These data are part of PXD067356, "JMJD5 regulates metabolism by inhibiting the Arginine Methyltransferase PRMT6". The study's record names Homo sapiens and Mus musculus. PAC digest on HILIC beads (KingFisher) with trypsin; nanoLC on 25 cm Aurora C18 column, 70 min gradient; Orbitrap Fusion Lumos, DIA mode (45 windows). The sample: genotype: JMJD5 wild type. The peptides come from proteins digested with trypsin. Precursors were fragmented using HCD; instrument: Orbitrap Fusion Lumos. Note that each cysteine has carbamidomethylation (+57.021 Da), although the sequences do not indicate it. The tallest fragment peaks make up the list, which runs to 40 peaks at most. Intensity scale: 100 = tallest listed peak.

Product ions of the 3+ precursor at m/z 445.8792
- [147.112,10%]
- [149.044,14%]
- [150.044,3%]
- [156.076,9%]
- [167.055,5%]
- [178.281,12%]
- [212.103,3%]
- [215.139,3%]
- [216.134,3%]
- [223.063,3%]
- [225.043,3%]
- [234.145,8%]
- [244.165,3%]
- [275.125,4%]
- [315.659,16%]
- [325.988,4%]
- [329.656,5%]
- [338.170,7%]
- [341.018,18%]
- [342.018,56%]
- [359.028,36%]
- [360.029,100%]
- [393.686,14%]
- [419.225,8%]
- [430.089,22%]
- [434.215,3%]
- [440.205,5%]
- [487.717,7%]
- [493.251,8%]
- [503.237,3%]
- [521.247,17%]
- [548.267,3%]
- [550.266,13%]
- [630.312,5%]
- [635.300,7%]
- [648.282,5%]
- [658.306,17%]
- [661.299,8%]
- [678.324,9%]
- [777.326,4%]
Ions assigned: 147.112: y_1 +K, 234.145: y_2 +S, 419.225: y_4 +GQ, 550.266: y_5 +M, 678.324: y_6 +Q, 434.215: b_3 +RYN, 521.247: b_4 +S, 658.306: b_5 +H, 329.656: b_5^2+, 393.686: b_6^2+ +Q, 487.717: b_8^2+ +MG, 216.134: y_2-H2O, 661.299: y_6-NH3, 503.237: b_4-H2O, 493.251: a_4, 630.312: a_5, 440.205: precursor-NH3^3+
Top candidate: RYNSHQMGQSK 99%
Modified residues: none; Formula: C54H86N20O18S; Calculated mass: 1334.6150 Da; Precursor error: +0.6 ppm; Share of listed intensity explained: 30%; Cleavages seen: 8 of 10; Organism: Homo sapiens; Neutral mass: 1334.616 Da; Order taken from the database: R1-N3